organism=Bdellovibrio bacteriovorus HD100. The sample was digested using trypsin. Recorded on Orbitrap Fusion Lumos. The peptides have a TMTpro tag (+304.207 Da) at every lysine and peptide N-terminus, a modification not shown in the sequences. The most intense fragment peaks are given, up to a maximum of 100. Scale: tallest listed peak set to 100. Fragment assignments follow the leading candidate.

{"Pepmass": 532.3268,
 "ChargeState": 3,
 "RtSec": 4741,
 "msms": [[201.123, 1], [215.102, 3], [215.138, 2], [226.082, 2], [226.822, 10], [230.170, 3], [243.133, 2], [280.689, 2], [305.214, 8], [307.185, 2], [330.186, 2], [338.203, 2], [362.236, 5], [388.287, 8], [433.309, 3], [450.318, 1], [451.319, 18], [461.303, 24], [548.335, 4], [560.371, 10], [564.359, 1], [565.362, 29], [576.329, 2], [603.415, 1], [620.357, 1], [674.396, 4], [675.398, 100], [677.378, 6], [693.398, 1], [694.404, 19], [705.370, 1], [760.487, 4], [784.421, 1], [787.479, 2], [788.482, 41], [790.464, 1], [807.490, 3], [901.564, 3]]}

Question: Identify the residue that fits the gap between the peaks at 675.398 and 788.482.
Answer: The gap amounts to 113.084; the matching residue is leucine or isoleucine (L/I) at residue mass 113.084.

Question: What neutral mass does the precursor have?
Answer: The neutral mass is 1593.959 Da, from (m/z − 1.00728) × 3.

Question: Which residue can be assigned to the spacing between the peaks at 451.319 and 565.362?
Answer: The two peaks differ by 114.043; this matches asparagine (N), residue mass 114.043.

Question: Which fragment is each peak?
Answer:
451.319	y1
565.362	y2
694.404	y3
807.490	y4
362.236	b1
461.303	b2
560.371	b3
675.398	b4
788.482	b5
901.564	b6
548.335	y2-NH3
677.378	y3-NH3
790.464	y4-NH3
433.309	a2
760.487	a5
215.102	int. VD
215.138	int. LE-CO
243.133	int. LE
305.214	cleaved tag

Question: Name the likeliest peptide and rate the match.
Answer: GVVDLLENK (secure, 99%)

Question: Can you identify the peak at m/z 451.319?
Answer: The m/z 451.319 peak is y1, meaning the last residue (K), charge 1+.

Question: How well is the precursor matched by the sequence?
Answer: The m/z should be 532.3268 in theory, so the error is -0.1 ppm.

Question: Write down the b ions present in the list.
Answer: b1, b2, b3, b4, b5 and b6.

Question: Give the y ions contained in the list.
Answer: y1, y2, y3 and y4.